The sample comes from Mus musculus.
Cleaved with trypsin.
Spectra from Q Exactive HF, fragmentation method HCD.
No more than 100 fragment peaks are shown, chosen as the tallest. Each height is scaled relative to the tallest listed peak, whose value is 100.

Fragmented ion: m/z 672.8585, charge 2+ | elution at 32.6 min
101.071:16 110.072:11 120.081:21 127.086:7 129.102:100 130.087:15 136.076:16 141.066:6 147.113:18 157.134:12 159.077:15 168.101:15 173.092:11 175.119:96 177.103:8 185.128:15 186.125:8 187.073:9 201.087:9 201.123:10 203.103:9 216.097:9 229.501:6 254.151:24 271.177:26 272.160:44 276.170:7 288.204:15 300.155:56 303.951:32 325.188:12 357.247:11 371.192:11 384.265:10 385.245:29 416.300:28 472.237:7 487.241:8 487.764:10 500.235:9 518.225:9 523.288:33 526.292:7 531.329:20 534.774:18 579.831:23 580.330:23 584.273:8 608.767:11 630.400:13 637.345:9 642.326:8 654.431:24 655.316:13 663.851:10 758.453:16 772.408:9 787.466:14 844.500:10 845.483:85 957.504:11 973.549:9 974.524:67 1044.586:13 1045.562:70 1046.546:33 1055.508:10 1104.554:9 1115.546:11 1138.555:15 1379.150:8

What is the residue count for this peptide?
Number of residues: 12.

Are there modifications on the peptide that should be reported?
Yes, the peptide has deamidation on N9.

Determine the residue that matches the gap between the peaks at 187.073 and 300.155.
The match is leucine or isoleucine (L/I): gap 113.082, residue mass 113.084.

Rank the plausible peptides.
ADIAESQVN(deam)KLR
Probability: 0.99
Other contenders: none close

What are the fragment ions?
175.119 y1, 845.483 y7, 1045.562 y9, 974.524 y8, 300.155 b3, 272.160 a3, 523.288 y9^2, 416.300 y3, 271.177 y2-17, 580.330 y10^2 isotope, 579.831 y10^2, 531.329 y4, 758.453 y6, 101.071 Imm-Q, 288.204 y2, 159.077 a2, 185.128 IA internal, 630.400 y5, 157.134 IA-28 internal, 957.504 y8-17, 173.092 AE-28 internal, 371.192 b4, 663.851 precursor-18^2, 487.764 y8^2, 201.087 AE internal, 637.345 y11^2, 216.097 SQ internal, 187.073 b2, 500.235 b5, 472.237 a5

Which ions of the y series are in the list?
y1, y2, y3, y4, y5, y6, y7, y8, y9, y10 and y11.

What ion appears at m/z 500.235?
The ion b5 accounts for m/z 500.235: the first 5 residues (ADIAE), charge 1+.

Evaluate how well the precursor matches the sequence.
The mass error is -1.5 ppm, as the calculated m/z is 672.8595.

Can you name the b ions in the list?
b2, b3, b4 and b5.